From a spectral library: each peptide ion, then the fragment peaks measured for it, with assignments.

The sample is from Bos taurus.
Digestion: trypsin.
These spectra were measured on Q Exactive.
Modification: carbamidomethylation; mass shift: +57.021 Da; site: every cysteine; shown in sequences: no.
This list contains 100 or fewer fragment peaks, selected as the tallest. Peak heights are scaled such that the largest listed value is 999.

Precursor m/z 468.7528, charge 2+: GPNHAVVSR
70.07 | 475 = P immonium
72.08 | 35 = V immonium
74.06 | 106
84.04 | 139
84.08 | 283
87.06 | 280 = N immonium
102.06 | 214
110.07 | 403 = H immonium
112.09 | 35 = R-NH3 immonium
127.09 | 507 = a2
129.10 | 118
147.11 | 33
150.07 | 34
155.08 | 231 = b2
158.09 | 70 = y1-NH3
175.12 | 292 = y1
195.08 | 34
199.34 | 58
199.35 | 71
209.10 | 121 = int(HA)
212.10 | 96 = int(PN)
225.10 | 30
226.15 | 33
229.13 | 234
235.08 | 58
244.17 | 229
245.12 | 162 = y2-NH3
251.11 | 68 = b3-H2O
252.10 | 89 = b3-NH3
252.11 | 66 = int(NH)
262.15 | 131 = y2
269.12 | 77 = b3
308.17 | 54 = int(HAV)
334.69 | 475 = y6++
344.19 | 50 = y3-NH3
361.16 | 54
361.22 | 164 = y3
365.68 | 61
374.69 | 79
378.19 | 159 = a4
383.20 | 54 = y7-NH3++
384.22 | 96
391.72 | 34 = y7++
406.18 | 78 = b4
431.73 | 89 = y8-NH3++
432.20 | 71
440.24 | 59 = y8++
449.22 | 40 = a5
451.23 | 59
460.19 | 85 = b5-NH3
460.24 | 206 = p-NH3++
460.29 | 554 = y4
477.22 | 109 = b5
514.26 | 60
531.27 | 75
531.32 | 999 = y5
576.29 | 63 = b6
660.32 | 60
668.38 | 509 = y6
765.40 | 68 = y7-NH3
782.42 | 270 = y7
Conf.: very high

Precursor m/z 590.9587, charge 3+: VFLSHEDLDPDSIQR
175.12 | 196 = y1
185.09 | 57 = int(DP-CO)
198.81 | 177
198.82 | 93
213.09 | 67 = int(DP)
219.15 | 373 = a2
225.10 | 170 = int(SH)
247.14 | 146 = b2
267.11 | 64 = int(HE)
269.12 | 114
354.14 | 109 = int(SHE)
358.19 | 240 = y6++
393.33 | 96
393.36 | 173
503.29 | 767 = y4
582.25 | 147
610.25 | 189
618.32 | 465 = y5
620.32 | 109
691.35 | 181
697.28 | 164
715.37 | 999 = y6
810.36 | 213
828.39 | 125 = b7
838.43 | 163
951.51 | 130
1056.49 | 123 = b9
1058.51 | 131 = y9
1187.55 | 151 = y10
1573.29 | 159
Conf.: very high

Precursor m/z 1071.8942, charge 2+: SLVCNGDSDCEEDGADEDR
173.13 | 312 = a2
175.12 | 342 = y1
201.12 | 558 = b2
397.12 | 406
534.21 | 346 = y4
662.27 | 999 = y6
777.30 | 350 = y7
906.34 | 306 = y8
1035.38 | 296 = y9
1195.41 | 414 = y10
1397.47 | 437 = y12
1569.52 | 302 = y14
1588.59 | 334
Conf.: very high